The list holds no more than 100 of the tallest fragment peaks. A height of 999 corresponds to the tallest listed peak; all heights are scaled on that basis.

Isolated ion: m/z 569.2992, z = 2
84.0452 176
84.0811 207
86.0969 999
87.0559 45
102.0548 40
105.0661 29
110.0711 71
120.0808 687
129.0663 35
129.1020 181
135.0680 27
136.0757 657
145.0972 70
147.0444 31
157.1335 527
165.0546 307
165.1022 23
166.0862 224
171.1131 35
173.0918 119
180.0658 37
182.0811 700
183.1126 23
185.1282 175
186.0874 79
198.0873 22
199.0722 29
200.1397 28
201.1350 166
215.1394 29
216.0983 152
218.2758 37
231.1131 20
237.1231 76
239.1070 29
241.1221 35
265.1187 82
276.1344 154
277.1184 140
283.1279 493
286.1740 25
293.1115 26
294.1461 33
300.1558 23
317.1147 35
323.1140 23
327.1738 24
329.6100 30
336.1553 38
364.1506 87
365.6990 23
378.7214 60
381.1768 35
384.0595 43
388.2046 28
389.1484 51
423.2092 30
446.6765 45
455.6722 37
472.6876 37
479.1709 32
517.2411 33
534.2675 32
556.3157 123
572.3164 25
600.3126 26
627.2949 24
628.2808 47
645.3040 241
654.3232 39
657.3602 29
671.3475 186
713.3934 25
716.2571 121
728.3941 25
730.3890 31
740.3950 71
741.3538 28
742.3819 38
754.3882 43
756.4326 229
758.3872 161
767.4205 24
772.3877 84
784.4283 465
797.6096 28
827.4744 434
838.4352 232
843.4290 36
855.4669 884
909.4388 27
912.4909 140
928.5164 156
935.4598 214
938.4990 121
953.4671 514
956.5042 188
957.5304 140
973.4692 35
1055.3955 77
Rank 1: ALDNRTLATY
Certainty: 0.99
Modified residues: none
Theoretical neutral mass: 1136.5826 Da
Precursor mass error: +1.1 ppm
Cleavages seen: 6 of 9
Species: Homo sapiens
Stretches of unproven order: A1-L2, N4-T6
Fragment ions: [(86.0969, "imm. L/I"), (87.0559, "imm. N"), (136.0757, "imm. Y"), (145.0972, "int AT-CO"), (157.1335, "a2"), (173.0918, "int AT"), (182.0811, "y1"), (185.1282, "b2"), (215.1394, "int TL"), (265.1187, "y2-H2O"), (283.1279, "y2"), (286.1740, "int TLA"), (300.1558, "b3"), (327.1738, "b6-H2O 2+"), (336.1553, "y3-H2O"), (654.3232, "b6-NH3"), (671.3475, "b6"), (756.4326, "a7"), (784.4283, "b7"), (827.4744, "a8"), (838.4352, "y7"), (855.4669, "b8"), (928.5164, "a9"), (935.4598, "y8-H2O"), (938.4990, "b9-H2O"), (953.4671, "y8"), (956.5042, "b9")]

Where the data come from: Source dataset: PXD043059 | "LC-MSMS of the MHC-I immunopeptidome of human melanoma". The sample material stems from Homo sapiens. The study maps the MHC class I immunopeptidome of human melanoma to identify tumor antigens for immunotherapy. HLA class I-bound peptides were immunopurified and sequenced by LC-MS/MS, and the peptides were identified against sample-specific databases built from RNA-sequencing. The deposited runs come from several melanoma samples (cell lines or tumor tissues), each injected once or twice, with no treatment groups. The samples were not digested with a protease. The instrument used was orbitrap.